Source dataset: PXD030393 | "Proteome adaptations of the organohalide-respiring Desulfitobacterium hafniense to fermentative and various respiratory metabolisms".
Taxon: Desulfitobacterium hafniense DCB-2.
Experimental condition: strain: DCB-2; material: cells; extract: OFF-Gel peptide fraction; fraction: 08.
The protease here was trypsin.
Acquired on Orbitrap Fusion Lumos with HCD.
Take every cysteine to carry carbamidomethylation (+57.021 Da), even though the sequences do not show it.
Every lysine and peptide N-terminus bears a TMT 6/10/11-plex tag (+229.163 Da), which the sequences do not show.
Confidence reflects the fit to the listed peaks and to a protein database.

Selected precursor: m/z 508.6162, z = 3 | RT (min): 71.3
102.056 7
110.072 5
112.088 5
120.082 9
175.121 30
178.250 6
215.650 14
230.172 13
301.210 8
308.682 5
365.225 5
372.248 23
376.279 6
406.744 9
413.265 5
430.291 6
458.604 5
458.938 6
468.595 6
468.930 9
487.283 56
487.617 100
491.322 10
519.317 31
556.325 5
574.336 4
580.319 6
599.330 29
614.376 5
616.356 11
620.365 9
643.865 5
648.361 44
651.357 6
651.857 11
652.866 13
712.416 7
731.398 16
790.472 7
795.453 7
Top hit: AAFEM[Oxidation]IGEVRR 99%
Modifications: oxidation on M5 | Formula: C63[13C]4H111N18[15N]O19S | Theoretical neutral mass: 1522.8129 Da | Precursor error: +9.1 ppm | Protein: Putative K(+)-stimulated pyrophosphate-energized sodium pump (hppA, B8FXV7) | Position in protein: 521-531 | Residues the ladder does not order: G7-E8, V9-R10
Marked peaks:
102.056 → E immonium
112.088 → R-NH3 immonium
120.082 → F immonium
175.121 → y1
215.650 → y3++
230.172 → whole tag
301.210 → b1
308.682 → y5++
365.225 → y6++
372.248 → b2
413.265 → y3-NH3
430.291 → y3
487.283 → precursor-CH4SO+++
491.322 → a3
519.317 → b3
599.330 → y5-NH3
616.356 → y5
620.365 → a4
648.361 → b4
712.416 → y6-NH3
731.398 → b5-CH4SO